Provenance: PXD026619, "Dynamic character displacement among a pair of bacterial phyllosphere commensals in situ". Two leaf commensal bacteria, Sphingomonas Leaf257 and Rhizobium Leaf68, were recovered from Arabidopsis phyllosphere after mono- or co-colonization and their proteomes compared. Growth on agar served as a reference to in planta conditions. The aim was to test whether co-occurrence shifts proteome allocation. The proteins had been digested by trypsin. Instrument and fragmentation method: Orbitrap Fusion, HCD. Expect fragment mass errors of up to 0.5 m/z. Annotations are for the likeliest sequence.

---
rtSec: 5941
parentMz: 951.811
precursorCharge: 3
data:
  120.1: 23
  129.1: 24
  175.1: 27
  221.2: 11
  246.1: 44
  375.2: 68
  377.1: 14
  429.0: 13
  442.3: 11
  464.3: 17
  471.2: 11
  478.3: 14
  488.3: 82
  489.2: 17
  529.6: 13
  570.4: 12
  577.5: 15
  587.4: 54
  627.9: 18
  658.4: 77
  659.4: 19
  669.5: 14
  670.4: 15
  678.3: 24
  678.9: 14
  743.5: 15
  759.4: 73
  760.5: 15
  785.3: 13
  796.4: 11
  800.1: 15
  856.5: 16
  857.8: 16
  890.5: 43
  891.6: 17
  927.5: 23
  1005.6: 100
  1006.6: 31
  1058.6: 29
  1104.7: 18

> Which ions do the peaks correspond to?
175.1: y1
246.1: y2
375.2: y3
488.3: y4
587.4: y5
658.4: y6
759.4: y7
890.5: y8
1005.6: y9
1104.7: y10
442.3: b4
570.4: b5
785.3: b7
856.5: b8
429.0: b8(2+)
927.5: b9
464.3: b9(2+)
1058.6: b10
471.2: y4-17
120.1: imm. F
489.2: y4 13C
659.4: y6 13C
760.5: y7 13C
891.6: y8 13C
1006.6: y9 13C

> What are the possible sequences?
LKEAQNTAAMLTTFNDVDMTAVIEAR
Posterior probability: 0.98

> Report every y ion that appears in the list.
y1, y2, y3, y4, y5, y6, y7, y8, y9 and y10.

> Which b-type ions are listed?
b4, b5, b7, b8, b9 and b10.

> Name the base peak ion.
The ion observed at m/z 1005.6 is y9. It represents the last 9 residues (DMTAVIEAR), charge 1+.

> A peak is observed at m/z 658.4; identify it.
m/z 658.4 corresponds to y6, i.e. the last 6 residues (AVIEAR), charge 1+.